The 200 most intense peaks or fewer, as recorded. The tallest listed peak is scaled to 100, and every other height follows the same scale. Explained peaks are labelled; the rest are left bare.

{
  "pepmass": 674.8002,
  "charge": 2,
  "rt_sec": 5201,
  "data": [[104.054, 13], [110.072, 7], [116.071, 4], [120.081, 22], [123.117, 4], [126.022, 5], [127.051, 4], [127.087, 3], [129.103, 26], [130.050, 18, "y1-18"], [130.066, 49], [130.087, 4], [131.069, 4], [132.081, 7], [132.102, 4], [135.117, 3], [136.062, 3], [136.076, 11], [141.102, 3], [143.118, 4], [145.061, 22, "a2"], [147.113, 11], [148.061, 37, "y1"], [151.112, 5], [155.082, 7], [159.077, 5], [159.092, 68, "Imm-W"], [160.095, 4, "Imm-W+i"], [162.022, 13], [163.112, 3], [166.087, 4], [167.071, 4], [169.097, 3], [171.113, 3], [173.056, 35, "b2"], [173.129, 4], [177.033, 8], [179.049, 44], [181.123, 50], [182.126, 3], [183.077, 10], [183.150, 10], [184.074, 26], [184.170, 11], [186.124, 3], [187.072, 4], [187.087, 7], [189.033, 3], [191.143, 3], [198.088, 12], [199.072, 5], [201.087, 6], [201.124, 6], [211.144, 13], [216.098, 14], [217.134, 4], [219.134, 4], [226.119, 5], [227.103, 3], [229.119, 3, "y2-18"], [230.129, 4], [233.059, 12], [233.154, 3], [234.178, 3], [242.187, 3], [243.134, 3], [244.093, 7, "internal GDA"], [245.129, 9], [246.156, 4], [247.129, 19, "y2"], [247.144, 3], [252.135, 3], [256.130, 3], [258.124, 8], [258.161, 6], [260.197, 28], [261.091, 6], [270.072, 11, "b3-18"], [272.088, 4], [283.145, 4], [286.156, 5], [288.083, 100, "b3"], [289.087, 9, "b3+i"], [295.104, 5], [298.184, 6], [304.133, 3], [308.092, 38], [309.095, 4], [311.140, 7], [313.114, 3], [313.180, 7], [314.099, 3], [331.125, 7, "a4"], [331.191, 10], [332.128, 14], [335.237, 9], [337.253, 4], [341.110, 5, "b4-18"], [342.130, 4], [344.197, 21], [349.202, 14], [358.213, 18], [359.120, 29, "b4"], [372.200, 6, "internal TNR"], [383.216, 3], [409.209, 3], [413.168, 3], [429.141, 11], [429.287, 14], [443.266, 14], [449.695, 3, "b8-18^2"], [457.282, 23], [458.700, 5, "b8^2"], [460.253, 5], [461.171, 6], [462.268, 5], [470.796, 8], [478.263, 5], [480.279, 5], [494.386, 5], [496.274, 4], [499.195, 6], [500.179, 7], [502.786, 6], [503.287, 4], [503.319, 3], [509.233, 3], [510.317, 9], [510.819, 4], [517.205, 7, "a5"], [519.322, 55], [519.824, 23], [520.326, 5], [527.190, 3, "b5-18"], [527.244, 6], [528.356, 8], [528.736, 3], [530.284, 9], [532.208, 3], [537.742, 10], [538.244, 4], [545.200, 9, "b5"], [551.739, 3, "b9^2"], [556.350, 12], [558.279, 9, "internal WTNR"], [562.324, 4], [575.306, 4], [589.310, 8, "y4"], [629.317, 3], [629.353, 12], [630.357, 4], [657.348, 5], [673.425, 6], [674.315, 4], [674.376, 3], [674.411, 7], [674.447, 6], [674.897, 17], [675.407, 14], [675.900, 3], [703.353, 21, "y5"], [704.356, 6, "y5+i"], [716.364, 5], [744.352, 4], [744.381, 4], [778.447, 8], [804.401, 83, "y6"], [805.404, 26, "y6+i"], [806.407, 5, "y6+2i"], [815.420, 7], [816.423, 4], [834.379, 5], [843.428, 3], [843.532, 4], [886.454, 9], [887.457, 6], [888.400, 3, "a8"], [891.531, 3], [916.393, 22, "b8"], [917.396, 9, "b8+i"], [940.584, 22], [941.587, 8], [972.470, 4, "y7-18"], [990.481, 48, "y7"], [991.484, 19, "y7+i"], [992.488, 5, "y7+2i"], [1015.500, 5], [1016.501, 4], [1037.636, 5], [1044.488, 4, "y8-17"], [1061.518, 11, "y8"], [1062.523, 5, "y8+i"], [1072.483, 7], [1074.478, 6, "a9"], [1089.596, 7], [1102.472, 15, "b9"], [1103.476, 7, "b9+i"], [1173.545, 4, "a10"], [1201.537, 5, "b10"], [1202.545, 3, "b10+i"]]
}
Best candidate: DGDAWTNRWVE (0.99)
Molecular formula: C59H81N17O20; Calculated monoisotopic mass: 1347.5844 Da; Precursor error: +1.1 ppm; Intensity explained: 36%; Cleavages seen: 9 of 10; Measured neutral mass: 1347.586 Da

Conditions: Sample origin: Mus musculus. Conditions of this sample: material: liver; strain: C57BL/KS; genotype: Lepr db/+; health: lean control; time: age 15 weeks. These are peptides measured without any protease digest. Tandem mass spectra were obtained by HCD.